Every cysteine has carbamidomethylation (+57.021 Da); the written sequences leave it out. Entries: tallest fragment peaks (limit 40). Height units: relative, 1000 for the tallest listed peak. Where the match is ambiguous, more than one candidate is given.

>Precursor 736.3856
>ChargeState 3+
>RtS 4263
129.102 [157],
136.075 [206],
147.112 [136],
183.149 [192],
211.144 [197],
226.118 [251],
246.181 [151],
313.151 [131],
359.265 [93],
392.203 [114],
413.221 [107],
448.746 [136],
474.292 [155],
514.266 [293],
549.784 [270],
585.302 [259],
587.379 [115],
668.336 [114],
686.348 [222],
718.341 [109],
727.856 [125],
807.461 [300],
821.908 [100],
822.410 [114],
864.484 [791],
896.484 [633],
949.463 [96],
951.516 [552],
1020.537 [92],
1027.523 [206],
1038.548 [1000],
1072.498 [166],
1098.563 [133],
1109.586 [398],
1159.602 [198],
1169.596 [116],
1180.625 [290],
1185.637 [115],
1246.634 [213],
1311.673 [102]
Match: GNKGDITPLMAASSGGYLDIVK [0.99]
Modified residues: none
Calculated monoisotopic mass: 2206.1304 Da
Bonds covered: 15 of 21
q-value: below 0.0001
Protein: Ankyrin repeat and KH domain-containing protein 1 (ANKHD1, Q8IWZ3)
Residues: 268-289
Explained peaks:
- y1-H2O, 129.102
- Imm-Y, 136.075
- y1, 147.112
- int. PL-CO, 183.149
- int. PL, 211.144
- y2, 246.181
- y3, 359.265
- b8++, 392.203
- int. PLMA, 413.221
- b9++, 448.746
- y4, 474.292
- b10++, 514.266
- b11++, 549.784
- b6, 585.302
- y5, 587.379
- b7-H2O, 668.336
- b7, 686.348
- y7, 807.461
- y8, 864.484
- b9, 896.484
- y9, 951.516
- y10-H2O, 1020.537
- b10, 1027.523
- y10, 1038.548
- b11, 1098.563
- y11, 1109.586
- b12, 1169.596
- y12, 1180.625
- y13, 1311.673

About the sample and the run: This one is from Homo sapiens. The sample: strain: U2OS; material: cells; genotype: overexpression of TMEM55B-GFP; extract: GFP immunoprecipitation, gel bands. Digestion: trypsin. Run on Orbitrap Fusion Lumos, fragmented with HCD.